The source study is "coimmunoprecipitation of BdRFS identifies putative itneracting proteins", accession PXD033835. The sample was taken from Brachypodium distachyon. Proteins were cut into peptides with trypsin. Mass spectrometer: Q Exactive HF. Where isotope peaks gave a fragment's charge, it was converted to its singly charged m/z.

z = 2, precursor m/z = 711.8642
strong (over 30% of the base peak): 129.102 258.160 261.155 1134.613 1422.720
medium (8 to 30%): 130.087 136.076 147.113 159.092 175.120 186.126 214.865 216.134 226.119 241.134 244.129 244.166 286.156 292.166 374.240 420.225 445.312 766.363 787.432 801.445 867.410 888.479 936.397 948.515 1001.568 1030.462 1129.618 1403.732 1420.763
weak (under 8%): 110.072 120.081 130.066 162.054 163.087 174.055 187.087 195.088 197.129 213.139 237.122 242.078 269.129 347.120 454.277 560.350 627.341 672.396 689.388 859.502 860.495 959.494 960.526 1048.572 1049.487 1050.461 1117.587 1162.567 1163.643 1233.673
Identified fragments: 120.081 imm(F), 129.102 y1-H2O, 130.087 y1-NH3, 147.113 y1, 242.078 b3-H2O, 244.129 y2-NH3, 261.155 y2, 347.120 b4, 374.240 y3, 672.396 y6, 801.445 y7, 936.397 b9, 948.515 y8, 1049.487 b10, 1162.567 b11, 1163.643 y10, 1422.720 precursor
Sequences that fit:
- GSDSKFENALLNK: 99%
Modifications: none; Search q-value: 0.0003; Measured neutral mass: 1421.714 Da